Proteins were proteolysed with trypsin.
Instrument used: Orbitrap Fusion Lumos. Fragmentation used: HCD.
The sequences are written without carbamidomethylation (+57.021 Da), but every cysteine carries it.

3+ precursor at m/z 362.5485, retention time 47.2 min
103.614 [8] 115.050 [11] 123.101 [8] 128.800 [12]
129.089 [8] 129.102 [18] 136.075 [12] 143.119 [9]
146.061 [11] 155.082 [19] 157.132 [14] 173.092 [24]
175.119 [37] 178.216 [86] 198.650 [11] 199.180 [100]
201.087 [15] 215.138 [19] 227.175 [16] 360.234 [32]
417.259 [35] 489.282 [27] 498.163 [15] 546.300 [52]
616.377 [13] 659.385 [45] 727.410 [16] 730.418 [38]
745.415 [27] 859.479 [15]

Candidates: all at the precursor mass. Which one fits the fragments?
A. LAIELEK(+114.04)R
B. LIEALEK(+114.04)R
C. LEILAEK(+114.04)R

It's B: LIEALEK(+114.04)R.

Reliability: very strong, 99%
Annotated peaks:
199.180  a2
546.300  y3
659.385  y4
730.418  y5
175.119  y1
417.259  y2
173.092  EA-CO internal
227.175  b2
201.087  EA internal